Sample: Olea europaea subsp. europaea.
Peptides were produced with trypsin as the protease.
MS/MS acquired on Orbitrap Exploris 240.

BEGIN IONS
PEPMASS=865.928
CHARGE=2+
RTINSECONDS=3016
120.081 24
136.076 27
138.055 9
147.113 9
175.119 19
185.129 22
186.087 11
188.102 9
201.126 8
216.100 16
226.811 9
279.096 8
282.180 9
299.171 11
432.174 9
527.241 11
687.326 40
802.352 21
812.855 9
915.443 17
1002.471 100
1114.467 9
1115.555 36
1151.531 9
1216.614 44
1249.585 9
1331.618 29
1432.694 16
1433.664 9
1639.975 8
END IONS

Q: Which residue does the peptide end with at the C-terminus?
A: Residue: arginine (R).

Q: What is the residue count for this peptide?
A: Residues: 15.

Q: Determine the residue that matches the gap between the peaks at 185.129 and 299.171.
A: The difference is 114.042, which corresponds to asparagine (N), residue mass 114.043.

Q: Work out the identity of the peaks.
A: 175.119 -> y1, 687.326 -> y5, 802.352 -> y6, 915.443 -> y7, 1002.471 -> y8, 1115.555 -> y9, 1216.614 -> y10, 1331.618 -> y11, 1432.694 -> y12, 185.129 -> b2, 299.171 -> b3, 186.087 -> internal AN, 279.096 -> internal DY, 432.174 -> internal NTDT, 120.081 -> immonium F, 136.076 -> immonium Y

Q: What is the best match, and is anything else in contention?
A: IANTDTISLDYAMFR
Estimated confidence: 99%

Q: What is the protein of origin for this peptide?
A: glucan endo-1,3-beta-D-glucosidase (OLEA9_A089990, A0A8S0RXB2), residues 212 to 226 (other genes whose proteins hold it: 2).

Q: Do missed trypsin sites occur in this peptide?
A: No.

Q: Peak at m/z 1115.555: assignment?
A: You are looking at y9 at m/z 1115.555, which corresponds to the last 9 residues (ISLDYAMFR), charge 1+.